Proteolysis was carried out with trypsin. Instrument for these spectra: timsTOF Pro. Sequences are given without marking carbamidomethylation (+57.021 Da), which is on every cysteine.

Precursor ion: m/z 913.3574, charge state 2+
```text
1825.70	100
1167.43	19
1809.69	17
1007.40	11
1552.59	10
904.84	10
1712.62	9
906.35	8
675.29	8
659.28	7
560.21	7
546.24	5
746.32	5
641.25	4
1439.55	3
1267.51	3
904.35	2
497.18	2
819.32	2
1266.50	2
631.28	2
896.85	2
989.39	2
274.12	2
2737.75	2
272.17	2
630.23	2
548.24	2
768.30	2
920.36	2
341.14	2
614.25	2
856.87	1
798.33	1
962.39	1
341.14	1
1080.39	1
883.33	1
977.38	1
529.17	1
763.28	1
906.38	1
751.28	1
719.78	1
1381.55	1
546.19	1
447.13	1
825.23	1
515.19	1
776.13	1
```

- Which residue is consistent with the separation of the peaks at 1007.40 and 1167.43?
  The gap equals 160.03 and corresponds to cysteine (C) with carbamidomethylation, which has a residue mass of 160.03.

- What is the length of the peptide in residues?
  Length: 16 residues.

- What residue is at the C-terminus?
  Arginine, R.

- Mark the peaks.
  272.17 y2 +PR; 546.24 y5 +GGC; 675.29 y6 +E; 746.32 y7 +A; 906.35 y8 +C; 1007.40 y9 +T; 1167.43 y10 +C; 1266.50 y11 +V; 719.78 y13^2 +GD; 1552.59 y14 +N; 1712.62 y15 +C; 274.12 b2 +LC; 560.21 b5 +NGD; 659.28 b6 +V; 920.36 b8 +CT; 1080.39 b9 +C; 989.39 y9-18; 904.35 parent-18^2; 904.84 parent-17^2; 1825.70 parent; 447.13 int. CNGD; 1267.51 y11+i

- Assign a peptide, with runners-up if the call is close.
  LCNGDVCTCAEGGCPR
How sure: confident, 99%
Not ruled out: n/a

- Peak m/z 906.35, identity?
  The identity of the m/z 906.35 peak is y8: the last 8 residues (CAEGGCPR), charge 1+.

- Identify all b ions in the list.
  b2, b5, b6, b8 and b9.

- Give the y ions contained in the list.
  y2, y5, y6, y7, y8, y9, y10, y11, y13, y14 and y15.

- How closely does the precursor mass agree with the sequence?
  The calculated m/z equals 913.3579; accordingly, the error equals -0.5 ppm.